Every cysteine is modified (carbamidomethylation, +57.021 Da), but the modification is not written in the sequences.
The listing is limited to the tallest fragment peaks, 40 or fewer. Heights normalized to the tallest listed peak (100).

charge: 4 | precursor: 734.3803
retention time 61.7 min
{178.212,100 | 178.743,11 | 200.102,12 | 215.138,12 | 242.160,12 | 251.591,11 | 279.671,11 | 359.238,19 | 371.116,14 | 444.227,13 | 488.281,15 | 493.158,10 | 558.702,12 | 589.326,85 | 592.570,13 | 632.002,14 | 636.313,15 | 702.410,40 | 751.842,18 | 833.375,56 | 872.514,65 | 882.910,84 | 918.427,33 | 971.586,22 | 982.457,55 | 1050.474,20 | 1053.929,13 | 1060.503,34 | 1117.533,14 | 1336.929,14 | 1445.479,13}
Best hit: AEDDAAHAVAVVHTDYVAQVGLLTELAR
Confidence: 90%
Mods: none
Calculated mass: 2933.4883 Da
Matched intensity: 66%
Bond coverage: 12 of 27
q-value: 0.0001
Protein's organism: Mycolicibacterium smegmatis
Peak identities:
200.10 int. AQ
215.14 int. LT
359.24 y3
488.28 y4
589.33 y5
702.41 y6
751.84 b15^2+
833.38 b16^2+
872.51 y8
882.91 b17^2+
918.43 b18^2+
971.59 y9
982.46 b19^2+
1050.47 b11
1060.50 b21^2+

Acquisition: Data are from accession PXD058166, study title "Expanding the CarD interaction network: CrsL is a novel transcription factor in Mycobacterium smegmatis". The sample is from Mycolicibacterium smegmatis. The sample: material: cells; genotype: ApeB-FLAG; treatment: anhydrotetracycline induction; dose: 10 ng/mL anhydrotetracycline; time: stationary phase (24 h); medium: Middlebrook 7H9 with 0.2% glycerol and 0.05% Tween 80; extract: anti-FLAG immunoprecipitation eluate. Cleavage enzyme: trypsin. Spectra were recorded on Orbitrap Fusion Lumos using HCD fragmentation.